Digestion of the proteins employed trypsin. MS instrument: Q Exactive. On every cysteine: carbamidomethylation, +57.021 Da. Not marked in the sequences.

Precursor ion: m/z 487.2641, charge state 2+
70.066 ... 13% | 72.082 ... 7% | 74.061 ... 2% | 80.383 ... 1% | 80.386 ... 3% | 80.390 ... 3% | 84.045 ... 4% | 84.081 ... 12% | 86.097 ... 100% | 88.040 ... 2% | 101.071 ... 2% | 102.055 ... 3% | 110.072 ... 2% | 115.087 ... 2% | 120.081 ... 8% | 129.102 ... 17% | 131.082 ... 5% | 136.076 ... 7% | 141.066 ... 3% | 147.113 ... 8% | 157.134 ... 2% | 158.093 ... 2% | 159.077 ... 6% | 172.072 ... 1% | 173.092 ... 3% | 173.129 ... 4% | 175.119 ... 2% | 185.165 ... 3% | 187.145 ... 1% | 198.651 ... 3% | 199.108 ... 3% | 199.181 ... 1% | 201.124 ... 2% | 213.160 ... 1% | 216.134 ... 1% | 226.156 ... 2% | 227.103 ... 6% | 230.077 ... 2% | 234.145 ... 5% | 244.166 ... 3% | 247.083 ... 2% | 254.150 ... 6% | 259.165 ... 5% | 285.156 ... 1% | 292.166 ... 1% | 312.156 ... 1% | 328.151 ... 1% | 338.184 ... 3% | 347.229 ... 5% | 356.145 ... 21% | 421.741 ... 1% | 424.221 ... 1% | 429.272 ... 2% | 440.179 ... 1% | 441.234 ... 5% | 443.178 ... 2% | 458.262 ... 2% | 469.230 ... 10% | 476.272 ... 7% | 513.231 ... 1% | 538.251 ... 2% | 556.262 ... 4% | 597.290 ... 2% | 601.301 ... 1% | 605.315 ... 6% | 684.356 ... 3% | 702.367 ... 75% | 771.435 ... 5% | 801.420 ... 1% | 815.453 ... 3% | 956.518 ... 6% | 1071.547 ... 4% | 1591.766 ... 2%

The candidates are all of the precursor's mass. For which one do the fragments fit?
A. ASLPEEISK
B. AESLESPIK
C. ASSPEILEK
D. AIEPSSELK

Answer: A (ASLPEEISK). Matching the b and y ions to the spectrum gives 8 for A, 1 for B, 3 for C and 2 for D.

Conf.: 99%
Peak labels:
* 70.066 = Imm-P
* 84.045 = Imm-E-H2O
* 84.081 = Imm-K-NH3
* 86.097 = Imm-L/I
* 102.055 = Imm-E
* 129.102 = y1-H2O
* 131.082 = a2
* 141.066 = b2-H2O
* 147.113 = y1
* 159.077 = b2
* 173.129 = int SL-CO
* 199.108 = int PE-CO
* 201.124 = int SL
* 216.134 = y2-H2O
* 227.103 = int PE
* 234.145 = y2
* 244.166 = a3
* 254.150 = b3-H2O
* 347.229 = y3
* 356.145 = int PEE
* 458.262 = y4-H2O
* 469.230 = int LPEE
* 476.272 = y4
* 556.262 = int PEEIS
* 605.315 = y5
* 684.356 = y6-H2O
* 702.367 = y6
* 815.453 = y7